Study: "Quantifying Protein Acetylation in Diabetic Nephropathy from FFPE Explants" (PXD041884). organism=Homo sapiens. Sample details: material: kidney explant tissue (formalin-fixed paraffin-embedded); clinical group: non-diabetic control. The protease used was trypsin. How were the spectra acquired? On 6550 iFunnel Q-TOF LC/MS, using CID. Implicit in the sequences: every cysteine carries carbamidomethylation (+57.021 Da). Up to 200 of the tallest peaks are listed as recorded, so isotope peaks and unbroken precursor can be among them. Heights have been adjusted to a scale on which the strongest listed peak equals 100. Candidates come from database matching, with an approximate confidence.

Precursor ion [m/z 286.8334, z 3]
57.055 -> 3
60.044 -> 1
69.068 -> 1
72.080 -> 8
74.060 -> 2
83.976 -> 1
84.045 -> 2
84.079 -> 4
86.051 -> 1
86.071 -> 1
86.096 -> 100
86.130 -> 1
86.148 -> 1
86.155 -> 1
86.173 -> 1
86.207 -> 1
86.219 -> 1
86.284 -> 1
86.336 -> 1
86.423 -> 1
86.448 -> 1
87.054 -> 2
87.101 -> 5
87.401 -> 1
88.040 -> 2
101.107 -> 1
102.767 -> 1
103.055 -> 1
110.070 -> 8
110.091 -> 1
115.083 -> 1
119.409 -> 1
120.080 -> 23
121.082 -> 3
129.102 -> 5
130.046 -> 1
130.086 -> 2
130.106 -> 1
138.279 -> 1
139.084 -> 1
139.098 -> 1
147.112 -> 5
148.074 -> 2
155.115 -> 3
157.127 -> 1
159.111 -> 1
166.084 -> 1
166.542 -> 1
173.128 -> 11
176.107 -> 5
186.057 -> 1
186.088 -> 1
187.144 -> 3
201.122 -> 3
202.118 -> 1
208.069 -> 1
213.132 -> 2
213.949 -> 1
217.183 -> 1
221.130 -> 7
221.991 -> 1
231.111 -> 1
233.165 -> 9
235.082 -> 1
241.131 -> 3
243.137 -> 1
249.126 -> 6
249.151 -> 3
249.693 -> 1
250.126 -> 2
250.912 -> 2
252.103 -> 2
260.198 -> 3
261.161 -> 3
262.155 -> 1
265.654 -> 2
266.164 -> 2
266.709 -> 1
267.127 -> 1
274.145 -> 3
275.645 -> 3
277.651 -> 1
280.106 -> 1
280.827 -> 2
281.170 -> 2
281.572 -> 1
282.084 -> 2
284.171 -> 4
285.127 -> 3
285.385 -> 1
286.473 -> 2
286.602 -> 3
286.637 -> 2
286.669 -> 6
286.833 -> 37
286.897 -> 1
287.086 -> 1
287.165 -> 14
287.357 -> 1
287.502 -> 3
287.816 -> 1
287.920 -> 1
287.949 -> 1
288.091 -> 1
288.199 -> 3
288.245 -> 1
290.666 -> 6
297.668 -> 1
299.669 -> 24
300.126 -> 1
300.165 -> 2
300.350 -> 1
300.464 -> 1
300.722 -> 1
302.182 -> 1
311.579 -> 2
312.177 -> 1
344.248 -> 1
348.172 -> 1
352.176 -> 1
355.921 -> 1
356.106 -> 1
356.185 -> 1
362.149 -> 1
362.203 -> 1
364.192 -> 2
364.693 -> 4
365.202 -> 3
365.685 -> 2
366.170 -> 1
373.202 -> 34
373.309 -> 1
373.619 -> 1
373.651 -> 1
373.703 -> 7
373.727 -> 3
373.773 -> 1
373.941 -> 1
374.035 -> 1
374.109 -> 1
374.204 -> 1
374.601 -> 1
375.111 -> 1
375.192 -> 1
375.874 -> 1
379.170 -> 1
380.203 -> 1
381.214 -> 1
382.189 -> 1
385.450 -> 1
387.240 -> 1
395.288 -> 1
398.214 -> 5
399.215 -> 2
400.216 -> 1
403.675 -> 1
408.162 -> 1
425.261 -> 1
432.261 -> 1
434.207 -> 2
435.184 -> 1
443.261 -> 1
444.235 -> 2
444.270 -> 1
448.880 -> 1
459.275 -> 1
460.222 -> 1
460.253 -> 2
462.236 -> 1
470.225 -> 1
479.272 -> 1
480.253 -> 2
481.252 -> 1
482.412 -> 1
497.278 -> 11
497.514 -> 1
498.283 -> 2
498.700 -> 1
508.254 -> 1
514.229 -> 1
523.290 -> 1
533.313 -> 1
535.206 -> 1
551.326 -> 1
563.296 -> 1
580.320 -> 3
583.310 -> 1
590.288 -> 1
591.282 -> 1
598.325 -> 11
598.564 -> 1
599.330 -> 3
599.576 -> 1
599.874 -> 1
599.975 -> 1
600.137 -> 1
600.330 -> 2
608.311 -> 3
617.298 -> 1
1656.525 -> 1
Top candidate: IFTVNHK
Confidence: very strong, 99%
Also possible: none close
PTMs: none | Molecular formula: C40H63N11O10 | Monoisotopic mass: 857.4759 Da | Error: +2.8 ppm | Organism: Homo sapiens | Order not shown by the fragments: none
Fragment ions:
72.08	Imm-V
74.06	y1(2+)
84.08	Imm-K-NH3
86.10	Imm-L/I
87.05	Imm-N
101.11	Imm-K
110.07	Imm-H
120.08	Imm-F
121.08	Imm-F+i
129.10	y1-H2O
130.09	y1-NH3
130.11	y1-H2O+i
147.11	y1
173.13	int TV-CO
201.12	int TV
233.17	a2
261.16	b2
280.83	p-H2O(3+)
284.17	y2
286.83	p(3+)
287.17	p(3+)+i
287.50	p(3+)+2i
290.67	y5-H2O(2+)
299.67	y5(2+)
348.17	b6-NH3(2+)
362.20	b3
364.19	y6-H2O(2+)
364.69	y6-NH3(2+)
373.20	y6(2+)
380.20	y3-H2O
398.21	y3
399.22	y3+i
400.22	y3+2i
443.26	b4-H2O
462.24	int FTVN
479.27	y4-H2O
480.25	y4-NH3
481.25	y4-NH3+i
497.28	y4
498.28	y4+i
580.32	y5-H2O
598.33	y5
599.33	y5+i